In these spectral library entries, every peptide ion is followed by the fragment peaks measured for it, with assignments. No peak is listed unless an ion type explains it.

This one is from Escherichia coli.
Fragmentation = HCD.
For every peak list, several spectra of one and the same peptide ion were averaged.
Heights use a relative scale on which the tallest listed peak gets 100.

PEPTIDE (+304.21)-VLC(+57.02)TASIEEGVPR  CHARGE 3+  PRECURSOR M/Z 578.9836
404.280 = 100 [b1]
686.350 = 50 [y6]
517.364 = 45 [b2]
272.172 = 44 [y2]
255.146 = 40 [y2-NH3]
428.264 = 40 [y4]
175.120 = 35 [y1]
886.466 = 34 [y8]
557.307 = 32 [y5]
133.044 = 29 [Imm-C(cam)]
305.210 = 27 [tag ion]
918.502 = 18 [b6-H2O]
102.055 = 17 [Imm-E]
799.433 = 15 [y7]
677.395 = 14 [b3]
259.094 = 12 [internal EE]
760.434 = 11 [b4-H2O]
957.504 = 11 [y9]
197.129 = 11 [internal VP]
936.512 = 10 [b6]
778.446 = 9 [b4]
158.093 = 8 [y1-NH3]
376.287 = 8 [a1]
668.338 = 7 [y6-H2O]
849.479 = 7 [b5]
Confidence: 0.99

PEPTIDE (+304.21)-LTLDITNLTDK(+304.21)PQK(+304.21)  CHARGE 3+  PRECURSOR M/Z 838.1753
676.432 = 100 [y3]
418.297 = 95 [b1]
305.211 = 69 [tag ion]
451.319 = 68 [y1]
554.870 = 32 [y4 2+]
860.542 = 27 [b5]
1404.794 = 18 [b10]
632.430 = 16 [b3]
501.336 = 16 [b2-H2O]
330.168 = 15 [internal TLD]
390.302 = 15 [a1]
961.593 = 11 [b6]
338.719 = 10 [y3 2+]
1108.743 = 10 [y4]
1188.723 = 9 [b8]
Confidence: 0.99